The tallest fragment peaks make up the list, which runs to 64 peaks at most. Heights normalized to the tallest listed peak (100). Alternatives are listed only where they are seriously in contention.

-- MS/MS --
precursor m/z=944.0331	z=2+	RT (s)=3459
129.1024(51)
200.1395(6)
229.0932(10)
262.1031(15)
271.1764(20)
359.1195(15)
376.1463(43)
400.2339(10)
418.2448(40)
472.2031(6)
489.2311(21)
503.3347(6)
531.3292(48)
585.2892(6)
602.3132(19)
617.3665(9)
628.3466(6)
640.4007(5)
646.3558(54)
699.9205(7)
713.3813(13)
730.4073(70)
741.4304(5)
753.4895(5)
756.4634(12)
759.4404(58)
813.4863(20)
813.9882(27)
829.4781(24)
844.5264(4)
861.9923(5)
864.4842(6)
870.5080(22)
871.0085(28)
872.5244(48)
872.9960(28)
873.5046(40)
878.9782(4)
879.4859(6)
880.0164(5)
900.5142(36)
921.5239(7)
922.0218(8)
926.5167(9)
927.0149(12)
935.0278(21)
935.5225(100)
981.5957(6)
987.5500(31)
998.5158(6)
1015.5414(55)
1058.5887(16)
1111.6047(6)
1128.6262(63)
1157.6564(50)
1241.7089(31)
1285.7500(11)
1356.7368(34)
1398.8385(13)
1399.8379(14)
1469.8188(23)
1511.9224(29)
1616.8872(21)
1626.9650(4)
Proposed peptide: AAKFLDIIDAVKLLNNE
Posterior probability: 0.99
Elemental formula: C86H143N21O26
Calculated mass: 1886.0513 Da
Mass error: +0.2 ppm
Share of listed intensity explained: 91%
Observed mass: 1886.052 Da
Annotated peaks: 200.14 = internal AK, 229.09 = internal NN, 262.10 = y(2), 271.18 = b(3), 359.12 = y(3)-NH3, 376.15 = y(3), 400.23 = b(4)-H2O, 418.24 = b(4), 472.20 = y(4)-NH3, 489.23 = y(4), 503.33 = a(5), 531.33 = b(5), 585.29 = y(5)-NH3, 602.31 = y(5), 628.35 = b(6)-H2O, 646.36 = b(6), 699.92 = b(13)²⁺, 713.38 = y(6)-NH3, 730.41 = y(6), 741.43 = b(7)-H2O, 756.46 = b(14)²⁺, 759.44 = b(7), 813.49 = b(15)²⁺, 813.99 = b(15)²⁺ 13C, 829.48 = y(7), 844.53 = a(8), 861.99 = b(16)-NH3²⁺, 864.48 = y(15)-NH3²⁺, 870.51 = b(16)²⁺, 871.01 = b(16)²⁺ 13C, 872.52 = b(8), 873.00 = y(15)²⁺, 873.50 = y(15)²⁺ 13C, 900.51 = y(8), 935.03 = precursor-H2O²⁺, 935.52 = precursor-NH3²⁺, 987.55 = b(9), 998.52 = y(9)-NH3, 1015.54 = y(9), 1058.59 = b(10), 1111.60 = y(10)-NH3, 1128.63 = y(10), 1157.66 = b(11), 1241.71 = y(11), 1285.75 = b(12), 1356.74 = y(12), 1398.84 = b(13), 1399.84 = b(13) 13C, 1469.82 = y(13), 1511.92 = b(14), 1616.89 = y(14)

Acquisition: Sample conditions: run type: standard. Fragmentation: HCD. Material: synthetic peptides.